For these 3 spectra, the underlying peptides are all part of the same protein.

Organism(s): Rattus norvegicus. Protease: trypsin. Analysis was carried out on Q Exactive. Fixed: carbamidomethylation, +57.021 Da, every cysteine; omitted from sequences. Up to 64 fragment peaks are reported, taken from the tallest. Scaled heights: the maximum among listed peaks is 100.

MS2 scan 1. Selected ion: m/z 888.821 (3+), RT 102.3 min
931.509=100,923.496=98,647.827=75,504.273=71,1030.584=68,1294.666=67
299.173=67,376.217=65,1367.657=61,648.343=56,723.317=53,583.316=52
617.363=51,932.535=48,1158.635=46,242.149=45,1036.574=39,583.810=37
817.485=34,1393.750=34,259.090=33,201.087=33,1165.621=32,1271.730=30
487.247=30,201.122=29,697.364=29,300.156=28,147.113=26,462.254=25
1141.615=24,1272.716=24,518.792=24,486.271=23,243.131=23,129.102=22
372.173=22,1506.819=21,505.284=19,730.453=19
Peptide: LSPRPTAAELEEVLQVNSLIQTQK (99%)
Peak assignments:
931.509=100 "y8",923.496=98 "b9",647.827=75 "b12++",504.273=71 "y4",1030.584=68 "y9",1294.666=67 "b12"
299.173=67 "n/a",376.217=65 "y3",1367.657=61 "n/a",648.343=56 "n/a",723.317=53 "n/a",583.316=52 "b11++"
617.363=51 "y5",932.535=48 "n/a",1158.635=46 "y10",242.149=45 "int. LQ",1036.574=39 "b10",583.810=37 "n/a"
817.485=34 "y7",1393.750=34 "b13",259.090=33 "int. EE",201.087=33 "int. AE",1165.621=32 "b11",1271.730=30 "y11"
487.247=30 "y4-NH3",201.122=29 "b2",697.364=29 "b13++",300.156=28 "n/a",147.113=26 "y1",462.254=25 "b9++"
1141.615=24 "y10-NH3",1272.716=24 "n/a",518.792=24 "b10++",486.271=23 "y4-H2O",243.131=23 "n/a",129.102=22 "y1-H2O"
372.173=22 "int. ELE",1506.819=21 "b14",505.284=19 "n/a",730.453=19 "y6"

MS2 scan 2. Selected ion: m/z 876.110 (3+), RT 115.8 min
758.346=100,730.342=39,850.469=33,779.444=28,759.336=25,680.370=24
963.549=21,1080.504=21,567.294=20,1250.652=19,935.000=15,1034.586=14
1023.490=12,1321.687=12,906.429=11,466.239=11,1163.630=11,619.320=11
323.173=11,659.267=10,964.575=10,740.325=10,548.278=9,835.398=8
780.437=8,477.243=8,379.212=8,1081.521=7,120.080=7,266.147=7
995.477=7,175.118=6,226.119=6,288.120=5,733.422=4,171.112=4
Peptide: ERDGGSGVPPAGPGAASEALAVLTSFGR (99%)
Peak assignments:
758.346=100 "b8",730.342=39 "a8",850.469=33 "y8",779.444=28 "y7",759.336=25 "n/a",680.370=24 "y6"
963.549=21 "y9",1080.504=21 "b12",567.294=20 "y5",1250.652=19 "y12",935.000=15 "y20++",1034.586=14 "y10"
1023.490=12 "b11",1321.687=12 "y13",906.429=11 "n/a",466.239=11 "y4",1163.630=11 "y11",619.320=11 "n/a"
323.173=11 "int. PPAG",659.267=10 "b7",964.575=10 "n/a",740.325=10 "b8-H2O",548.278=9 "n/a",835.398=8 "n/a"
780.437=8 "n/a",477.243=8 "int. PPAGPG",379.212=8 "y3",1081.521=7 "n/a",120.080=7 "immonium F",266.147=7 "int. PPA"
995.477=7 "n/a",175.118=6 "y1",226.119=6 "int. PAG",288.120=5 "int. ASE",733.422=4 "n/a",171.112=4 "int. AV"

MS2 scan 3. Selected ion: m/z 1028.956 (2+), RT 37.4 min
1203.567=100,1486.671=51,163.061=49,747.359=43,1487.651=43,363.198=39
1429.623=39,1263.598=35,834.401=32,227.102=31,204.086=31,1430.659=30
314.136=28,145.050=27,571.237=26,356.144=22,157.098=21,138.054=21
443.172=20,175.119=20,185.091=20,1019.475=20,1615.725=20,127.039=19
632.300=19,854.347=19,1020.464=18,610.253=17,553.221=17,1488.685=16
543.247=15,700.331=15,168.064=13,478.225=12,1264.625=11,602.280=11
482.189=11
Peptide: SPEEGAGPEPSGQSPATDSTR (99%)
Peak assignments:
1203.567=100 "y12",1486.671=51 "y15",163.061=49 "n/a",747.359=43 "y7",1487.651=43 "n/a",363.198=39 "y3"
1429.623=39 "n/a",1263.598=35 "n/a",834.401=32 "y8",227.102=31 "int. PE",204.086=31 "n/a",1430.659=30 "n/a"
314.136=28 "b3",145.050=27 "n/a",571.237=26 "b6",356.144=22 "int. PEE",157.098=21 "a2",138.054=21 "n/a"
443.172=20 "b4",175.119=20 "y1",185.091=20 "b2",1019.475=20 "y10",1615.725=20 "n/a",127.039=19 "n/a"
632.300=19 "y6-H2O",854.347=19 "b9",1020.464=18 "n/a",610.253=17 "b7-H2O",553.221=17 "b6-H2O",1488.685=16 "n/a"
543.247=15 "n/a",700.331=15 "n/a",168.064=13 "n/a",478.225=12 "y4",1264.625=11 "n/a",602.280=11 "y12++"
482.189=11 "b5-H2O"

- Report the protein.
  Extended synaptotagmin-1 (Esyt1, Q9Z1X1).

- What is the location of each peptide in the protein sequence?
  SPEEGAGPEPSGQSPATDSTR (4-24), ERDGGSGVPPAGPGAASEALAVLTSFGR (25-52), LSPRPTAAELEEVLQVNSLIQTQK (757-780).

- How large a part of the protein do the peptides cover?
  Sequence coverage: 73/1088 residues, 7%.